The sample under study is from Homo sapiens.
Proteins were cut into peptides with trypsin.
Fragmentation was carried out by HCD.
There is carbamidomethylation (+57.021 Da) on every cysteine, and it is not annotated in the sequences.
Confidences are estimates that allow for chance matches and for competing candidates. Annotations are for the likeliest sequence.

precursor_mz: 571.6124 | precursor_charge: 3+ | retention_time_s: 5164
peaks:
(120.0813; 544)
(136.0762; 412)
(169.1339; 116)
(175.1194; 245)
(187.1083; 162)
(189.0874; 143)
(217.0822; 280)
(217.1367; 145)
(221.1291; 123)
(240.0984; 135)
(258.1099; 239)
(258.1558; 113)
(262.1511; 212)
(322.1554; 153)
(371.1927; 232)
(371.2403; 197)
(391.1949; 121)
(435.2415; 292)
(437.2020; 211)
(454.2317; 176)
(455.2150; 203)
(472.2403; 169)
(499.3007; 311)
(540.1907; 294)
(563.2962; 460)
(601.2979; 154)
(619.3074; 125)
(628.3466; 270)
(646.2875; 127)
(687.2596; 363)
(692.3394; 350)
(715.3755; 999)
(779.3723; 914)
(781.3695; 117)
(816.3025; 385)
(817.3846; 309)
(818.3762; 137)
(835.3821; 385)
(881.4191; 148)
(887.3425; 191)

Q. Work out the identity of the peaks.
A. 175.12 is y1 +R, 322.16 is y2 +M(ox), 435.24 is y3 +L, 563.30 is y4 +Q, 692.34 is y5 +E, 779.37 is y6 +S, 258.11 is b2 +QE, 371.19 is b3 +I, 472.24 is b4 +T, 619.31 is b5 +F, 835.38 is b7 +TD, 258.16 is y2-CH4SO, 371.24 is y3-CH4SO, 499.30 is y4-CH4SO, 715.38 is y6-CH4SO, 240.10 is b2-H2O, 454.23 is b4-H2O, 455.22 is b4-NH3, 601.30 is b5-H2O, 187.11 is int VS, 189.09 is int TD-CO, 217.08 is int TD, 120.08 is F immonium

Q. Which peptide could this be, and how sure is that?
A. QEITFTDVSEQLM(ox)R (confident)

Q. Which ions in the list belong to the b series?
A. b2, b3, b4, b5 and b7.

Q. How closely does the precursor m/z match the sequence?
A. The m/z should be 571.6102 in theory, so the error is +3.9 ppm.